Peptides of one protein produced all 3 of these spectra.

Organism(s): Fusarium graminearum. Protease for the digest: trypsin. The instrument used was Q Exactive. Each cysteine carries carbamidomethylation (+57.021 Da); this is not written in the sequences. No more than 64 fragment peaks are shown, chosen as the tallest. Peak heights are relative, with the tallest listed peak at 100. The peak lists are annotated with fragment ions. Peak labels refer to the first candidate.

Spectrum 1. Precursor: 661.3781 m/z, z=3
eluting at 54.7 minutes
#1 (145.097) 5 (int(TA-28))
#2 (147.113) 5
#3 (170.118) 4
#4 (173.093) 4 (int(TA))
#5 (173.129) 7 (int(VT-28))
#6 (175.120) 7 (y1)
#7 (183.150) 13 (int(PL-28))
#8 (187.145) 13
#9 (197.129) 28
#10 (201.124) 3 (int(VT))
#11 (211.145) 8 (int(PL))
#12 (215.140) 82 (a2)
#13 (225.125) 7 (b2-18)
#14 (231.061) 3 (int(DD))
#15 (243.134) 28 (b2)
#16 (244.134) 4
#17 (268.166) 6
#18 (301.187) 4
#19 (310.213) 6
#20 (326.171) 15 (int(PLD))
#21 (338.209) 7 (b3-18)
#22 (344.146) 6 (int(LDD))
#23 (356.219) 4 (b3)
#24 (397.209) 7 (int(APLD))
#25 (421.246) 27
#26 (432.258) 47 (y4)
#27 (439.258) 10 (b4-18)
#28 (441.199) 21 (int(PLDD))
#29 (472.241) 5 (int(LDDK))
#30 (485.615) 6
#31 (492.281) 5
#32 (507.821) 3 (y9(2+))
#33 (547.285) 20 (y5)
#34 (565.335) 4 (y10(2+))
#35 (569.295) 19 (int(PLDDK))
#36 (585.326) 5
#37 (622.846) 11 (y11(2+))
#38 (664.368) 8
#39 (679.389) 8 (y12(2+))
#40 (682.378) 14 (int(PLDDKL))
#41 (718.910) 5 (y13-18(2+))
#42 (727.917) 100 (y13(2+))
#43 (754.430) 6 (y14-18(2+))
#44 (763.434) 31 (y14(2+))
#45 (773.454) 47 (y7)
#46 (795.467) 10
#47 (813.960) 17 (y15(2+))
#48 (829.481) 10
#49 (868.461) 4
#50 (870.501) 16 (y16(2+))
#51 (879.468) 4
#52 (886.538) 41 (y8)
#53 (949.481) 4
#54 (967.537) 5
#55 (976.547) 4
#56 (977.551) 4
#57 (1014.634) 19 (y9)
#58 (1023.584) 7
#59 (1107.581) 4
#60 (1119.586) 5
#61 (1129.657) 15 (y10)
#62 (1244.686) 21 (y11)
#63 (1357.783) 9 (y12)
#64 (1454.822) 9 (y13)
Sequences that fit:
#1 EIITAPLDDKLILDGVTR (confidence 99%)

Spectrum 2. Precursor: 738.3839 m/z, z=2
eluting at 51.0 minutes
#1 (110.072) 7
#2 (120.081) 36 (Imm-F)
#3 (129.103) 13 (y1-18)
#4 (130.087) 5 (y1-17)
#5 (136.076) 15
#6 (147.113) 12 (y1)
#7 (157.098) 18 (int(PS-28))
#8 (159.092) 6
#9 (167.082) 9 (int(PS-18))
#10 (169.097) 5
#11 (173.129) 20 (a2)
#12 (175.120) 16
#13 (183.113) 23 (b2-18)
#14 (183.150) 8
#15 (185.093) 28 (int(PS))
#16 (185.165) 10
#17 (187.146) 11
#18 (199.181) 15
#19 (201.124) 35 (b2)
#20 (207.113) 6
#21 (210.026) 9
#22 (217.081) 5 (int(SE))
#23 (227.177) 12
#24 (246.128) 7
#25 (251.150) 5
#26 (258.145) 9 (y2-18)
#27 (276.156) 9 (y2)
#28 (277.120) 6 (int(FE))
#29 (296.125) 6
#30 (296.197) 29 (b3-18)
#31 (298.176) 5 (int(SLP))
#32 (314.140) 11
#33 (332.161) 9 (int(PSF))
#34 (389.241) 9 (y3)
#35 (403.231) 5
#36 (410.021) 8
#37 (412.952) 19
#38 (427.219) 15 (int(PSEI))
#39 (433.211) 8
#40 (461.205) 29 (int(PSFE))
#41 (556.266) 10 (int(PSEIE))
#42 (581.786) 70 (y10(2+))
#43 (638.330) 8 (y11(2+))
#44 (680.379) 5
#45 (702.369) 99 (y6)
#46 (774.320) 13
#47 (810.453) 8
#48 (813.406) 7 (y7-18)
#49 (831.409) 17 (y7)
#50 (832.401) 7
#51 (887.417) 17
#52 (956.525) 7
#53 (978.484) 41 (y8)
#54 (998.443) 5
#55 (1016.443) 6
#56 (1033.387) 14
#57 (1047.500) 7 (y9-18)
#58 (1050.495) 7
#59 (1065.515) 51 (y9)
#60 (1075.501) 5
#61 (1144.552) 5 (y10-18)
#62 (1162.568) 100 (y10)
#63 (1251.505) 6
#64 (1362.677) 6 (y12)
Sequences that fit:
#1 ISLPSFEPSEIEK (confidence 99%)

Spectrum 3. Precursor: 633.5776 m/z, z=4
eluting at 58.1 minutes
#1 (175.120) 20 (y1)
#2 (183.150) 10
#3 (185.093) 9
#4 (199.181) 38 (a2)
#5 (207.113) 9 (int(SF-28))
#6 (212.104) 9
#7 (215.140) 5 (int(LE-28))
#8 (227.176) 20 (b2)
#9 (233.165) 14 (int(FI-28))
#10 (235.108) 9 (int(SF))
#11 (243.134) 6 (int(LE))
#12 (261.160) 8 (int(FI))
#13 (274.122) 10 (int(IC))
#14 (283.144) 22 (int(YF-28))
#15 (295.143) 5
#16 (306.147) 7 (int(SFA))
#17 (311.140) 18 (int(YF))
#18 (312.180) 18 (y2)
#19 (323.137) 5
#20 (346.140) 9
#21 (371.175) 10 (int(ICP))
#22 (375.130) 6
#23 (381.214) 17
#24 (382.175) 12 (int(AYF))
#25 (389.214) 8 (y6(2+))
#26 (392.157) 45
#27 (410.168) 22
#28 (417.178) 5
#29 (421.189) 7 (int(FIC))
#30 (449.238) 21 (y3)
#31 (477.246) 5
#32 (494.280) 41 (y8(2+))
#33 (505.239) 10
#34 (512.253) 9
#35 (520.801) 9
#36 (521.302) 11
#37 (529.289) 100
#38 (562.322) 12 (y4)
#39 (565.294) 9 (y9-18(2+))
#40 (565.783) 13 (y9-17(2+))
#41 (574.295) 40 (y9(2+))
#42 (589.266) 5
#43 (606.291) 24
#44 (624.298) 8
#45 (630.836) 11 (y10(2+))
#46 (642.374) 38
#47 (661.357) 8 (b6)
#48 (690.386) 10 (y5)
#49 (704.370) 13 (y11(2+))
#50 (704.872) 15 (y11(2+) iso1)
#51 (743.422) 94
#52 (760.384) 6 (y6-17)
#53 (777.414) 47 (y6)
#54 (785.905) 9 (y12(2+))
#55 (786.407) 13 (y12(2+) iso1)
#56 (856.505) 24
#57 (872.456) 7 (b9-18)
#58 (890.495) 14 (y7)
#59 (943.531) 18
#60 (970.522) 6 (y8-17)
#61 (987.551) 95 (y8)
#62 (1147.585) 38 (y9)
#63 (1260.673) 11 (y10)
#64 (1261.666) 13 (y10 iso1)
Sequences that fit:
#1 LLESFAAGTAYFICPISQIHHR (confidence 99%)

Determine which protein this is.
Branched-chain-amino-acid aminotransferase (FUG_LOCUS542042, A0A2H3GRW1, Gibberella zeae).

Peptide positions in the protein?
ISLPSFEPSEIEK (138-150), EIITAPLDDKLILDGVTR (287-304), LLESFAAGTAYFICPISQIHHR (340-361).

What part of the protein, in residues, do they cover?
13% of the sequence (53 out of 407 residues).